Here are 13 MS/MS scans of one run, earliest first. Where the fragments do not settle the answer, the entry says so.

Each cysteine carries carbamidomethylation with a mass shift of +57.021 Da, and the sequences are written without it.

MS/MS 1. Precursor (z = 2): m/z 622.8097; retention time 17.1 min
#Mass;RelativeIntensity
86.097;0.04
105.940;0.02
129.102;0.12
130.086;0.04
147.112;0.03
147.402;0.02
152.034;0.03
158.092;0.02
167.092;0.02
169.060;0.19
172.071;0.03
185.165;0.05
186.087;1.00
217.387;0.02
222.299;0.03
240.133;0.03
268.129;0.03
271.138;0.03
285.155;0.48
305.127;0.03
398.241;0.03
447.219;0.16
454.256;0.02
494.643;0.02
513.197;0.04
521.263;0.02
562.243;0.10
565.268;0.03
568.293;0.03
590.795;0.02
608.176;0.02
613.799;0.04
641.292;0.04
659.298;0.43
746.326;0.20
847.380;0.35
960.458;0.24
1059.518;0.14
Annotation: 147.112 y1, 447.219 y4, 562.243 y5, 659.298 y6, 746.326 y7, 847.380 y8, 960.458 y9, 1059.518 y10, 186.087 b2, 285.155 b3, 398.241 b4, 129.102 y1-18, 130.086 y1-17, 641.292 y6-18, 521.263 y10-18(2+), 169.060 b2-17, 268.129 b3-17, 158.092 a2, 613.799 p-18(2+), 513.197 int(PN(deam)GQD), 86.097 L/I immonium
Top candidate: GQVLTSPN(deam)GQDK, probability 99%

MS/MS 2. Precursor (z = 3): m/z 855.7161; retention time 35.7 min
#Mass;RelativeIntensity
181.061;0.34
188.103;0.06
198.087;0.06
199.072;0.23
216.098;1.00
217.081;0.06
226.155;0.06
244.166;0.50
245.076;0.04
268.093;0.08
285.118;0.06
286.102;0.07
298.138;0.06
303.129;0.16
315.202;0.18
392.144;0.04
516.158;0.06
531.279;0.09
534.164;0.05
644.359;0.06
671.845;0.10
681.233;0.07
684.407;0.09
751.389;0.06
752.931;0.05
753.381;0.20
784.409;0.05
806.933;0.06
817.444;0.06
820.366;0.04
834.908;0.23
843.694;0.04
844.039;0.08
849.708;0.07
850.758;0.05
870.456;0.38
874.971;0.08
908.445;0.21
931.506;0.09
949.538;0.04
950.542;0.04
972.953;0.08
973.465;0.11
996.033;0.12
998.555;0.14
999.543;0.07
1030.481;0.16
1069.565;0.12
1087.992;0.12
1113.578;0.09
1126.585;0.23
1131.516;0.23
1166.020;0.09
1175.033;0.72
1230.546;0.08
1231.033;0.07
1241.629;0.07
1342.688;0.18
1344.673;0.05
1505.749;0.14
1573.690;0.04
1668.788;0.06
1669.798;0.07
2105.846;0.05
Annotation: 244.166 y2, 315.202 y3, 531.279 y5, 644.359 y6, 870.456 y8, 998.555 y9, 1113.578 y10, 1241.629 y11, 1342.688 y12, 671.845 y12(2+), 1505.749 y13, 753.381 y13(2+), 1668.788 y14, 834.908 y14(2+), 908.445 y15(2+), 972.953 y16(2+), 1030.481 y17(2+), 1087.992 y18(2+), 1131.516 y19(2+), 1175.033 y20(2+), 216.098 b2, 303.129 b3, 226.155 y2-18, 1166.020 y20-18(2+), 1230.546 y21-17(2+), 198.087 b2-18, 199.072 b2-17, 285.118 b3-18, 286.102 b3-17, 188.103 a2, 849.708 p-17(3+), 217.081 int(SE), 245.076 int(DE), 298.138 int(EAP), 392.144 int(DEF), 1669.798 y14 iso1
Top candidate: SQSSDDEFYYTQDKPELSEAPK via the M+1 peak, probability 99%

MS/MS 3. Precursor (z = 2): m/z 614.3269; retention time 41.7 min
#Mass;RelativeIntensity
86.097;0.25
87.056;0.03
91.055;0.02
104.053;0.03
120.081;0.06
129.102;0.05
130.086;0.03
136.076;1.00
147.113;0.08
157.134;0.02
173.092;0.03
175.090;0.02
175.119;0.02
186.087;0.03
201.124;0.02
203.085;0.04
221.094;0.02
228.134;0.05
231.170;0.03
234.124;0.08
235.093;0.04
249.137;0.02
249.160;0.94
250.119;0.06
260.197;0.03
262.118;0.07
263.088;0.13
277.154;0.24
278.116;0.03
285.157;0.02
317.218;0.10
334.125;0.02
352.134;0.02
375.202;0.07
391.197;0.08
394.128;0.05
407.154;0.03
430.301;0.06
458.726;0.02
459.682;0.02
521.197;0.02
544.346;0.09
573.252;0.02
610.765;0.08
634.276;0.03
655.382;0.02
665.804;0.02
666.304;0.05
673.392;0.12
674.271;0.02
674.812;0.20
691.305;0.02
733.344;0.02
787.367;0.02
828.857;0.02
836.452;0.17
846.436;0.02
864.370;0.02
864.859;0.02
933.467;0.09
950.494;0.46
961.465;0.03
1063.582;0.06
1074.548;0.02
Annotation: 147.113 y1, 260.197 y2, 317.218 y3, 430.301 y4, 544.346 y5, 673.392 y6, 836.452 y7, 950.494 y8, 1063.582 y9, 277.154 b2, 391.197 b3, 129.102 y1-18, 130.086 y1-17, 655.382 y6-18, 933.467 y8-17, 249.160 a2, 228.134 int(LN), 285.157 int(NLG), 407.154 int(NYE), 521.197 int(NYEN), 86.097 L/I immonium, 87.056 N immonium, 136.076 Y immonium
Top candidate: YLNYENLGIK via the M+1 peak, probability 99%

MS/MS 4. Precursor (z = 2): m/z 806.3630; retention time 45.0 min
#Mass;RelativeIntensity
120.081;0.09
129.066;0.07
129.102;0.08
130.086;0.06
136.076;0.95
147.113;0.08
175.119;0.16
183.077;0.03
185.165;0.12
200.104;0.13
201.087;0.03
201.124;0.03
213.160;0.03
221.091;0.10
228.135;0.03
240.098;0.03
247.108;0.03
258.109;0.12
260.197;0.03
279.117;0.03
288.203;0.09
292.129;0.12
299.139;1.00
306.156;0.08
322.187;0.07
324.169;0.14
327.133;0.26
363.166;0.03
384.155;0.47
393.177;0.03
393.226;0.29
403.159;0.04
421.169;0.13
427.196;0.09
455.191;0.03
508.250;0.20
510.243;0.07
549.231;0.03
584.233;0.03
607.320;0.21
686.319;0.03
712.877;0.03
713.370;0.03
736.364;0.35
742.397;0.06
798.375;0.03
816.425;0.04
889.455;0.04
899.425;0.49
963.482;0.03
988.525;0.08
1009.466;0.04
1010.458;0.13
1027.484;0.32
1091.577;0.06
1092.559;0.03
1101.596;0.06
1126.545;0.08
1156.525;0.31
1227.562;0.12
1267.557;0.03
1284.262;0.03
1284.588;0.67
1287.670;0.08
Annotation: 175.119 y1, 322.187 y2, 393.226 y3, 508.250 y4, 607.320 y5, 736.364 y6, 899.425 y7, 1027.484 y8, 1156.525 y9, 1227.562 y10, 1284.588 y11, 327.133 b2, 384.155 b3, 455.191 b4, 584.233 b5, 1009.466 y8-18, 1010.458 y8-17, 1267.557 y11-17, 299.139 a2, 427.196 a4, 129.066 int(GA), 183.077 int(AE-18), 201.087 int(AE), 221.091 int(YG), 240.098 int(EQ-18), 258.109 int(EQ), 292.129 int(QY), 403.159 int(EQY-18), 421.169 int(EQY), 120.081 F immonium, 136.076 Y immonium
Top candidate: YYGAEQYEVDAFR via the M+1 peak, probability 99%

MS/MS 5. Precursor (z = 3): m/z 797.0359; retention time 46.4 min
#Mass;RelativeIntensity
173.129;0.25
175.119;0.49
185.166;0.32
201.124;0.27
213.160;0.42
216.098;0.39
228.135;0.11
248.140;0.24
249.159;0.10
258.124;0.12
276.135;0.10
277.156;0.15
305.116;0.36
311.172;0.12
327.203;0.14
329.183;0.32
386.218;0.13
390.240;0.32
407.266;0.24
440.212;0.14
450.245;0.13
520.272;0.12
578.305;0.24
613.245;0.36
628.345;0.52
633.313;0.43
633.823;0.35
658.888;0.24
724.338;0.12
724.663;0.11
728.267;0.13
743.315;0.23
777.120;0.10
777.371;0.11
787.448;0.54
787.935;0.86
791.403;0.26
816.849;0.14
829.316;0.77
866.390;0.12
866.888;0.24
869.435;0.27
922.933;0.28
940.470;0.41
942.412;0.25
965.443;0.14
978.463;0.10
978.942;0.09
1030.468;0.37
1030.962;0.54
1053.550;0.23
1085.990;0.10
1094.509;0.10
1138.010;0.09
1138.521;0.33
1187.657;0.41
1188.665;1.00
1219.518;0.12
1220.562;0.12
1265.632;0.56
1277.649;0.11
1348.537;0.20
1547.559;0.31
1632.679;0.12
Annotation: 175.119 y1, 613.245 y4, 728.267 y5, 829.316 y6, 942.412 y7, 1219.518 y9, 1348.537 y10, 743.315 y11(2+), 1632.679 y12, 816.849 y12(2+), 866.390 y13(2+), 922.933 y14(2+), 1030.468 y16(2+), 1094.509 y17(2+), 1138.010 y18(2+), 201.124 b2, 329.183 b3, 1085.990 y17-17(2+), 311.172 b3-18, 1265.632 b11-18, 633.313 b11-18(2+), 633.823 b11-17(2+), 173.129 a2, 866.888 y13(2+) iso1, 1030.962 y16(2+) iso1, 1138.521 y18(2+) iso1
Top candidate: LSQSQLVFHENYITDCYDR via the M+1 peak, probability 98%

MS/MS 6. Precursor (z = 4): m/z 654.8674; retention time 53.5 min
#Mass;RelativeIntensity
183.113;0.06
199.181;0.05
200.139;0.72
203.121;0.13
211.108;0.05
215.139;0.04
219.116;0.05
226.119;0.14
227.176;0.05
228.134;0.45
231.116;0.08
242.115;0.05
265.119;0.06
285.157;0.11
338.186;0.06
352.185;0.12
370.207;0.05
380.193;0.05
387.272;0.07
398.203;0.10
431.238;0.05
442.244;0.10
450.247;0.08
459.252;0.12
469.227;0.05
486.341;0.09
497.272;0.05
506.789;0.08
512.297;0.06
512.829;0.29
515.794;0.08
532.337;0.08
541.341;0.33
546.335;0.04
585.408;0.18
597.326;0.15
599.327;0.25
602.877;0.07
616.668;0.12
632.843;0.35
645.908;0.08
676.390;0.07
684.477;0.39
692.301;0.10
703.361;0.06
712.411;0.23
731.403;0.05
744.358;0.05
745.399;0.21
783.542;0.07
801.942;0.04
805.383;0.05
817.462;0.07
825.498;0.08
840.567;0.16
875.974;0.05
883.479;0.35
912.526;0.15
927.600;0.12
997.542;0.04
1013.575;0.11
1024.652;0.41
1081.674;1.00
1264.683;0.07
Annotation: 512.297 y4, 599.327 y5, 712.411 y6, 825.498 y7, 912.526 y8, 1013.575 y9, 676.390 y12(2+), 703.361 b6, 352.185 b6(2+), 459.252 b8(2+), 515.794 b9(2+), 597.326 b10(2+), 1264.683 b11, 632.843 b11(2+), 745.399 b13(2+), 497.272 b13(3+), 801.942 b14(2+), 450.247 b8-18(2+), 506.789 b9-18(2+)
Top candidate: RPQSPHLTIYAPQLTSLLSISHR via the M+1 peak, probability 99%

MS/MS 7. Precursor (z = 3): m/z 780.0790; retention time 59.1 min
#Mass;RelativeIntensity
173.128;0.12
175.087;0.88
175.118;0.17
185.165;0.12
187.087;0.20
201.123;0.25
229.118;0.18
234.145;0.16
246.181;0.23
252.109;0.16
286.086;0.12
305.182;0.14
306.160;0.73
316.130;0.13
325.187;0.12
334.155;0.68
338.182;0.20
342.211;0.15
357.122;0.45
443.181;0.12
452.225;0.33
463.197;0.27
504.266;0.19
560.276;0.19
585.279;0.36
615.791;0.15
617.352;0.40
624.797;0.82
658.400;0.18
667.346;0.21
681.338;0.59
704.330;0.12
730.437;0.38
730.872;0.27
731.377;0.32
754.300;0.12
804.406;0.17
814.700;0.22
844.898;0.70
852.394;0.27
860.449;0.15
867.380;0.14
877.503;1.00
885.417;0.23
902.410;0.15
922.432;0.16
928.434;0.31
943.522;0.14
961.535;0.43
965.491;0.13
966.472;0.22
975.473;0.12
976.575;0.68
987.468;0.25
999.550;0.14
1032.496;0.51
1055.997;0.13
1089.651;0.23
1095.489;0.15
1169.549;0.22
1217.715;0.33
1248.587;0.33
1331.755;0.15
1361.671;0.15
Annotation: 246.181 y2, 504.266 y4, 617.352 y5, 730.437 y6, 877.503 y7, 976.575 y8, 1089.651 y9, 201.123 b2, 338.182 b3, 452.225 b4, 560.276 b10(2+), 1248.587 b11, 624.797 b11(2+), 1361.671 b12, 681.338 b12(2+), 730.872 b13(2+), 804.406 b14(2+), 615.791 b11-18(2+), 173.128 a2, 443.181 int(PTED), 731.377 b13(2+) iso1
Top candidate: VTHNPKPTEDEIVFILEEVK via the M+1 peak, probability 90%

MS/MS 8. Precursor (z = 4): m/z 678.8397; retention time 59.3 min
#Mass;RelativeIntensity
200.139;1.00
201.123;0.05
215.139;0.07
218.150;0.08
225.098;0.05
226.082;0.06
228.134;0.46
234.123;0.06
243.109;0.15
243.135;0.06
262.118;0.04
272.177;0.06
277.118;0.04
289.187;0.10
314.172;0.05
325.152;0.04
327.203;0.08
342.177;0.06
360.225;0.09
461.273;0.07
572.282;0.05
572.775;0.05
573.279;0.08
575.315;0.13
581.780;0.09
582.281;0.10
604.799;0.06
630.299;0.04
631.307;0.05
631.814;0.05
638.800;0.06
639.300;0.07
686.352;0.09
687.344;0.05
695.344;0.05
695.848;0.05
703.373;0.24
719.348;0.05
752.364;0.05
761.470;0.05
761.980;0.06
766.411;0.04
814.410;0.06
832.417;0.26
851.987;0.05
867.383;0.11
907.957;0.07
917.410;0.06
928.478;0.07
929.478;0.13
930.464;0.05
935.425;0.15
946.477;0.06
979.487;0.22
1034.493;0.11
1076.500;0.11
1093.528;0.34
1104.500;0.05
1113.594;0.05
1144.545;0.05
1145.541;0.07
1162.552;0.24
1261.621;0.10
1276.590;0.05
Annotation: 218.150 y2, 289.187 y3, 360.225 y4, 461.273 y5, 575.315 y6, 703.373 y7, 832.417 y8, 979.487 y9, 1093.528 y10, 228.134 b2, 327.203 b3, 946.477 b8, 1162.552 b10, 581.780 b10(2+), 1261.621 b11, 695.344 b12(2+), 752.364 b13(2+), 201.123 y2-17, 686.352 y7-17, 814.410 y8-18, 1076.500 y10-17, 1144.545 b10-18, 572.775 b10-18(2+), 930.464 b16-18(2+), 200.139 a2, 225.098 int(SH), 234.123 int(NF-28), 243.109 int(QN), 262.118 int(NF), 277.118 int(FE), 342.177 int(VQN), 573.279 b10-18(2+) iso1, 582.281 b10(2+) iso1, 695.848 b12(2+) iso1, 1145.541 b10-18 iso1
Top candidate: NIVTSHFFSEVQNINFEQNTAAAK via the M+3 peak, probability 99%

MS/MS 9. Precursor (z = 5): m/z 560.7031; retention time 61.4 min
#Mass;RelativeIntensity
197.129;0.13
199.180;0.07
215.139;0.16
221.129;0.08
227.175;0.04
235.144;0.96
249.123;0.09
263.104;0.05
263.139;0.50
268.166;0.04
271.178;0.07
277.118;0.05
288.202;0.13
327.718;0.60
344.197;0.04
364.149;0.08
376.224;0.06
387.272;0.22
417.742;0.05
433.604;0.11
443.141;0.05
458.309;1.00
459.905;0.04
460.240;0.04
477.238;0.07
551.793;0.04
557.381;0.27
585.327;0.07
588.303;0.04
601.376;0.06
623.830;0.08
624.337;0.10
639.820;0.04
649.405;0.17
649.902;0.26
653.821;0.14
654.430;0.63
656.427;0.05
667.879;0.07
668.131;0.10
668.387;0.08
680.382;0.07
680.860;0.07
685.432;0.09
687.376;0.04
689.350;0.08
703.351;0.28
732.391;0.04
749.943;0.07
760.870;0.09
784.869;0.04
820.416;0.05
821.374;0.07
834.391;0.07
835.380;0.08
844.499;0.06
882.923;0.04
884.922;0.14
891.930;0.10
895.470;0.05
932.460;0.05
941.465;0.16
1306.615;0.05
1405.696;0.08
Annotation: 288.202 y2, 387.272 y3, 458.309 y4, 557.381 y5, 654.430 y6, 327.718 y6(2+), 263.139 b2, 376.224 b3, 624.337 b5, 271.178 y2-17, 235.144 a2, 197.129 int(VP), 215.139 int(LT), 221.129 int(TF-28), 249.123 int(TF), 263.104 int(FD), 268.166 int(PVA), 364.149 int(TFD), 443.141 int(DPDD), 477.238 int(LTFD)
Top candidate: YVLTFDPDDDKHIKDELVPVAVIR via the M+2 peak, probability 90%

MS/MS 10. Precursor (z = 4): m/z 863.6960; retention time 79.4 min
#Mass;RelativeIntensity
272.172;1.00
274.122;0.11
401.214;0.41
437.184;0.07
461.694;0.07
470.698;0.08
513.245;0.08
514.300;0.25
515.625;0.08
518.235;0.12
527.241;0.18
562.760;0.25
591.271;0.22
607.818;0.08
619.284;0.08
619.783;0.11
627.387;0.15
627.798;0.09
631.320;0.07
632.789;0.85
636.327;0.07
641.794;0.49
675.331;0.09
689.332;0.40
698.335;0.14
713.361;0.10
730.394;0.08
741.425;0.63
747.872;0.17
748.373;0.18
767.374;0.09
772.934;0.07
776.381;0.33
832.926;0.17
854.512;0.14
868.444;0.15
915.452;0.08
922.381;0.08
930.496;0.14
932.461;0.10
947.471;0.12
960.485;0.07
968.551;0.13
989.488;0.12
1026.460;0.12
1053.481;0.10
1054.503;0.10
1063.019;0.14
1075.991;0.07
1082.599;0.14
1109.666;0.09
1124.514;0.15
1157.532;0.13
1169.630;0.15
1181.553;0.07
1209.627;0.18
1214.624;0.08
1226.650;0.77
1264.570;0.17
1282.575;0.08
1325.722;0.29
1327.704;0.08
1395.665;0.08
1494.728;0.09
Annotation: 272.172 y2, 401.214 y3, 514.300 y4, 627.387 y5, 741.425 y6, 854.512 y7, 968.551 y8, 1082.599 y9, 1169.630 y10, 1226.650 y11, 1325.722 y12, 470.698 b9(2+), 1053.481 b10, 527.241 b10(2+), 1124.514 b11, 562.760 b11(2+), 591.271 b12(2+), 1282.575 b13, 641.794 b13(2+), 1395.665 b14, 698.335 b14(2+), 1494.728 b15, 747.872 b15(2+), 776.381 b16(2+), 832.926 b17(2+), 868.444 b18(2+), 932.461 b19(2+), 989.488 b20(2+), 1063.019 b21(2+), 1209.627 y11-17, 922.381 b9-18, 461.694 b9-18(2+), 518.235 b10-18(2+), 1264.570 b13-18, 632.789 b13-18(2+), 689.332 b14-18(2+), 767.374 b16-18(2+), 1054.503 b21-17(2+), 748.373 b15(2+) iso1
Top candidate: AAYHHGDTSLAGTIVGLAQNFVGSNNINLLEPR via the M+2 peak, probability 99%

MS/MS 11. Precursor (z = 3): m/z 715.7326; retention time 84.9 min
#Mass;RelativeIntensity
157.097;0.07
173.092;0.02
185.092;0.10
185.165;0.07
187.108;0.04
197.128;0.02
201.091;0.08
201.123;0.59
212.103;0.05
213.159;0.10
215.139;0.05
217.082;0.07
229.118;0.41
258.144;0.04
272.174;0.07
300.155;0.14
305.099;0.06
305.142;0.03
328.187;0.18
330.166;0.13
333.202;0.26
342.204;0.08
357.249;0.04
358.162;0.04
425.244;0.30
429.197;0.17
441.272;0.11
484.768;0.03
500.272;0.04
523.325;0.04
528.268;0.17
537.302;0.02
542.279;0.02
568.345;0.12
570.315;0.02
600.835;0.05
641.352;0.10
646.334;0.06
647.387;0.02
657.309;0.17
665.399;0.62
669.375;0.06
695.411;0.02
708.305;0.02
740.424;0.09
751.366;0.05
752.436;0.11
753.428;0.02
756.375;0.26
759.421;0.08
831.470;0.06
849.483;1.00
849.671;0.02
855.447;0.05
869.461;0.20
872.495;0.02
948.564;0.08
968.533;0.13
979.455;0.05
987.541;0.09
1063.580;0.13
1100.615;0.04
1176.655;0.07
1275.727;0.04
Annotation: 357.249 y3, 568.345 y6, 665.399 y7, 333.202 y7(2+), 752.436 y8, 849.483 y9, 425.244 y9(2+), 1063.580 y11, 1176.655 y12, 1275.727 y13, 229.118 b2, 300.155 b3, 429.197 b4, 528.268 b5, 657.309 b6, 756.375 b7, 869.461 b8, 968.533 b9, 831.470 y9-18, 201.123 a2, 500.272 a5, 157.097 int(PS-28), 185.092 int(PS), 185.165 int(VI-28), 197.128 int(VP), 212.103 int(PGG), 213.159 int(VI), 328.187 int(VEV), 342.204 int(EVI), 358.162 int(EVE), 441.272 int(VEVI)
Top candidate: DIAEVEVIVLDVPSPPGGPLK via the M+1 peak, probability 99%

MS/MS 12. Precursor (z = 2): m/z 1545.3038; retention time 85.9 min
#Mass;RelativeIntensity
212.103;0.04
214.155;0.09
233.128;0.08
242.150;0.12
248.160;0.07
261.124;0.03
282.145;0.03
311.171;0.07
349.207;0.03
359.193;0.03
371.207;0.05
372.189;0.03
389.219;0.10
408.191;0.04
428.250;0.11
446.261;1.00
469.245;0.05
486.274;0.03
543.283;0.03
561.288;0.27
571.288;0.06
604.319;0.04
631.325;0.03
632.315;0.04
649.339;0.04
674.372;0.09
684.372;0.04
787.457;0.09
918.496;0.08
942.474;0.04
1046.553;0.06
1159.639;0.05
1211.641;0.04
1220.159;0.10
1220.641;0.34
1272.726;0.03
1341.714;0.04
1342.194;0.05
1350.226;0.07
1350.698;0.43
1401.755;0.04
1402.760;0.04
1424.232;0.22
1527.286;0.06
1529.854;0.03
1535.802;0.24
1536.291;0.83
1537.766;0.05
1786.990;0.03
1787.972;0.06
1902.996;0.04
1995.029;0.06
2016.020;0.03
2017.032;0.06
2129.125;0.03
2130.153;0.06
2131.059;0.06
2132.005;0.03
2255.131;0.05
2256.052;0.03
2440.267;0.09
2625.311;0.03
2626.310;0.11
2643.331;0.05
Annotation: 248.160 y2, 349.207 y3, 446.261 y4, 561.288 y5, 674.372 y6, 787.457 y7, 918.496 y8, 1046.553 y9, 1159.639 y10, 1272.726 y11, 1401.755 y12, 1529.854 y13, 2016.020 y17, 2129.125 y18, 2440.267 y21, 1220.641 y21(2+), 1350.698 y23(2+), 1424.232 y24(2+), 242.150 b2, 389.219 b3, 486.274 b4, 649.339 b5, 2643.331 b22, 428.250 y4-18, 543.283 y5-18, 1211.641 y21-18(2+), 1342.194 y23-17(2+), 371.207 b3-18, 372.189 b3-17, 469.245 b4-17, 631.325 b5-18, 632.315 b5-17, 942.474 b8-18, 2625.311 b22-18, 2626.310 b22-17, 214.155 a2, 1535.802 p-18(2+), 1536.291 p-17(2+), 233.128 int(PY-28), 261.124 int(PY), 408.191 int(FPY), 1402.760 y12 iso1, 2017.032 y17 iso1
Top candidate: QIFPYPN(deam)VLNDEQKELLQMLIDPTTK via the M+1 peak, probability 45%; QIFPYPNVLNDEQ(deam)KELLQMLIDPTTK via the M+1 peak, probability 30%; QIFPYPNVLN(deam)DEQKELLQMLIDPTTK via the M+1 peak, probability 10%

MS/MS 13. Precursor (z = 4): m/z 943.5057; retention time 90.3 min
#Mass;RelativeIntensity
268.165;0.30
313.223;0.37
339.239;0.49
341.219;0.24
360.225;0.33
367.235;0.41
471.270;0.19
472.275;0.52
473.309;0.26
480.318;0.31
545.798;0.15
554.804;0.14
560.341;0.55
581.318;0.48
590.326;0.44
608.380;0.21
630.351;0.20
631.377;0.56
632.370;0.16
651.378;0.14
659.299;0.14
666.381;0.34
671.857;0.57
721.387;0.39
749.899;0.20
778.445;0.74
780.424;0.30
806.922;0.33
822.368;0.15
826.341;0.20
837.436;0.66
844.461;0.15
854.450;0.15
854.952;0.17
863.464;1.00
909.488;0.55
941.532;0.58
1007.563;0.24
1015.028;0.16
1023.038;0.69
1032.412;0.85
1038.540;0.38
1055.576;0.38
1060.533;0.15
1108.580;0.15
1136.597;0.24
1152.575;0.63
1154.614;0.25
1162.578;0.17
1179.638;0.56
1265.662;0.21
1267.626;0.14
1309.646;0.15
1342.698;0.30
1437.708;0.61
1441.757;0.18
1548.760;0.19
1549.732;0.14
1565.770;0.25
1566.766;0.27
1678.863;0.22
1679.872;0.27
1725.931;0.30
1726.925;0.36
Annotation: 360.225 y3, 473.309 y4, 560.341 y5, 631.377 y6, 778.445 y7, 909.488 y8, 1038.540 y9, 1152.575 y10, 1265.662 y11, 1437.708 y13, 1565.770 y14, 1678.863 y15, 1023.038 y19(2+), 1136.597 y21(2+), 339.239 b3, 666.381 b6, 1007.563 b9, 554.804 b10(2+), 1179.638 b11, 590.326 b11(2+), 1342.698 b12, 671.857 b12(2+), 1441.757 b13, 721.387 b13(2+), 749.899 b14(2+), 806.922 b15(2+), 1725.931 b16, 863.464 b16(2+), 1548.760 y14-17, 545.798 b10-18(2+), 581.318 b11-18(2+), 854.450 b16-18(2+), 854.952 b16-17(2+), 268.165 int(PLG), 341.219 int(VIQ), 367.235 int(PLGV), 480.318 int(PLGVI), 608.380 int(PLGVIQ), 1566.766 y14 iso1, 1679.872 y15 iso1, 1726.925 b16 iso1
Top candidate: KPLPTEPPFTAYVGNLPLGVIQGDINEMFASLNVK via the M+1 peak, probability 99%

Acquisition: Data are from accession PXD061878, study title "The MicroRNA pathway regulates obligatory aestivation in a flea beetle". The biological material was derived from Psylliodes chrysocephalus. The study asks whether the microRNA pathway regulates obligatory summer dormancy (aestivation) in the cabbage stem flea beetle. Female adults fed dsRNA against Dicer-1 and Drosha, or control dsRNA against GFP, were sampled before aestivation (5 days) and during aestivation (15 days), with controls also at 30 days. Whole-body proteomes were compared by label-free quantification. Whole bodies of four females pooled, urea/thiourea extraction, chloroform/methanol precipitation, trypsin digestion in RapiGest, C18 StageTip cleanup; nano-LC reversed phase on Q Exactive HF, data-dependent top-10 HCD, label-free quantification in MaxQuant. Sample conditions: material: whole body, adult females (pool of 4). Digestion: trypsin. Ion dissociation was performed by HCD.